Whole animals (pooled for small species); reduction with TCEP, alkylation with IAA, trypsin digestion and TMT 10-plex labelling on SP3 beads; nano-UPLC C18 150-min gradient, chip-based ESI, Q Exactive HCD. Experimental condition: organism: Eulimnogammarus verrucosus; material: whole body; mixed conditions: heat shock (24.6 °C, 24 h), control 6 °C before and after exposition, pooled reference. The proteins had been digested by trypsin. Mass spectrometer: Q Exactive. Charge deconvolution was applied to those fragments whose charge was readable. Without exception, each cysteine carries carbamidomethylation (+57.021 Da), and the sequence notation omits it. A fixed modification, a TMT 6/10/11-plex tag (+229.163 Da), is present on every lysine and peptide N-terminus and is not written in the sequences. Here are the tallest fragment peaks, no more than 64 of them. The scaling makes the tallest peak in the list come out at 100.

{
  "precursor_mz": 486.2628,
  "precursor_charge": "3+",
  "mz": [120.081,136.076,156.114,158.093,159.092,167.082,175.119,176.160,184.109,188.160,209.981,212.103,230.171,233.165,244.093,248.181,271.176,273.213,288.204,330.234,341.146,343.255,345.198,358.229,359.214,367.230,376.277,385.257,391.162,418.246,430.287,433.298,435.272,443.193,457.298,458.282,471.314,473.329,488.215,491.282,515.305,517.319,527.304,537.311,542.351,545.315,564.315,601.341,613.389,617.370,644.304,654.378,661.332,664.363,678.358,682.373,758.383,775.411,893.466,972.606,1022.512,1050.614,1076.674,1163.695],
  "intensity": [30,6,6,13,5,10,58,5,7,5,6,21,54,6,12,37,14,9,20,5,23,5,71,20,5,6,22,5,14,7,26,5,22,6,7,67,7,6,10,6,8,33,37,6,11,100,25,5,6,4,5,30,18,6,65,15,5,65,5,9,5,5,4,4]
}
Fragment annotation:
175.119  y1
288.204  y2
435.272  y3
564.315  y4
678.358  y5
775.411  y6
345.198  b1
458.282  b2
545.315  b3
682.373  b4
893.466  b6
1022.512  b7
158.093  y1-NH3
271.176  y2-NH3
418.246  y3-NH3
661.332  y5-NH3
758.383  y6-NH3
527.304  b3-H2O
664.363  b4-H2O
430.287  a2
517.319  a3
654.378  a4
184.109  int. PN-CO
212.103  int. PN
244.093  int. NE
341.146  int. PNE
391.162  int. NEF
488.215  int. PNEF
120.081  imm(F)
230.171  cleaved tag
Top hit: DLSHPNEFIR
Estimated probability: 0.99
Modifications: only the fixed ones | Formula: C62[13C]4H102N17[15N]O19 | Monoisotopic mass: 1455.7673 Da | Cleavages seen: 9 of 9 | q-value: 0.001 | Observed mass: 1455.767 Da